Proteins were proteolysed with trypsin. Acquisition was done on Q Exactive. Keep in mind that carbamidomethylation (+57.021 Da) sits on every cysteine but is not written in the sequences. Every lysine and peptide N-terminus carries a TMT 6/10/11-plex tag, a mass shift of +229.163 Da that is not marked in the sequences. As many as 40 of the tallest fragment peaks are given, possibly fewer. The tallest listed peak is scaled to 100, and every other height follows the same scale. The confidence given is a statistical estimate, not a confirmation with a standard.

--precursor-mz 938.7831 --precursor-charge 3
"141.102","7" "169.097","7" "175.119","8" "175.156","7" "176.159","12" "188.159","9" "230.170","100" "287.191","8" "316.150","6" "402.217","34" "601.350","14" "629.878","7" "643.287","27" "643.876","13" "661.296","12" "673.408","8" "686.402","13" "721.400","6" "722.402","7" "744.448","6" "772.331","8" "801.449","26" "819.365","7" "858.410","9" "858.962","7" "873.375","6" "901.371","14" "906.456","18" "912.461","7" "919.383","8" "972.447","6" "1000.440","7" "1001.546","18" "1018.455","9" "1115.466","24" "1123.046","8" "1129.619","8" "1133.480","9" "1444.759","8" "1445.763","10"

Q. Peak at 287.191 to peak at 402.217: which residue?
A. Difference 115.026, in line with aspartate (D) (residue mass 115.027).

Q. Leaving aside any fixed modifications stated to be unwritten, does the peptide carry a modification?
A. Yes, phosphorylation on S4.

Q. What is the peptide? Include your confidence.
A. GDGS(+79.97)DEEVDGKADGAEAKPAE
How sure: secure

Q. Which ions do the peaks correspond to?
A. 230.170 is cleaved tag | 287.191 is b1 | 316.150 is y3 | 402.217 is b2 | 601.350 is DGKA internal | 643.287 is b5-98 | 673.408 is y4 | 744.448 is y5 | 772.331 is b6-98 | 801.449 is y12^2 | 858.410 is b13-98^2 | 858.962 is y13^2 | 901.371 is b7-98 | 1000.440 is b8-98 | 1001.546 is y8 | 1115.466 is b9-98

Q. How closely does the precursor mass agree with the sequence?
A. The m/z calculates to 938.7810, so the error is +2.2 ppm.